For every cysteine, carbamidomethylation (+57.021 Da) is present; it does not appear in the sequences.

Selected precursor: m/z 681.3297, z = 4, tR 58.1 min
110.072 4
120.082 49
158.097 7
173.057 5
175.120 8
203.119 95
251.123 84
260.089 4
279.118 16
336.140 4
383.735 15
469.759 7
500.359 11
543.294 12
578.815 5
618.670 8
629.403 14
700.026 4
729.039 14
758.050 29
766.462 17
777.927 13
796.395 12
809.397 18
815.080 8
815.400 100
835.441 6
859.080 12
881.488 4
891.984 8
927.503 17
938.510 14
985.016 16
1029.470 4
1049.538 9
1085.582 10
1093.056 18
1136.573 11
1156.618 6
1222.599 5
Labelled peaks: 175.120 = y1 +R; 500.359 = y4 +LVI; 629.403 = y5 +E; 766.462 = y6 +H; 383.735 = y6++; 881.488 = y7 +D; 938.510 = y8 +G; 469.759 = y8++; 1085.582 = y9 +F; 543.294 = y9++; 1156.618 = y10 +A; 578.815 = y10++; 777.927 = y13++ +REL; 835.441 = y14++ +D; 891.984 = y15++ +L; 927.503 = y16++ +A; 618.670 = y16+++; 985.016 = y17++ +D; 1049.538 = y18++ +E; 700.026 = y18+++; 1093.056 = y19++ +S; 729.039 = y19+++; 1136.573 = y20++ +S; 758.050 = y20+++; 796.395 = y21+++ +N(deam); 1222.599 = y22++ +G; 815.400 = y22+++; 859.080 = y23+++ +M; 279.118 = b2 +FM; 336.140 = b3 +G; 251.123 = a2; 173.057 = internal-GN(deam); 260.089 = internal-GN(deam)S; 110.072 = immonium H; 120.082 = immonium F
Best candidate: FMGN(deam)SSEDALDRELAFGDHELVIR
Est. probability: 98%
PTMs: deamidation on N4; Calculated mass: 2721.2704 Da; Intensity explained: 81%; Backbone bonds with an ion: 19 of 23; Species: Homo sapiens; Observed mass: 2721.290 Da; Order not fixed by the main ion series: R12-L14, L21-I23

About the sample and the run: The sample was obtained from Homo sapiens. Cleaved with trypsin. Fragmentation used: HCD.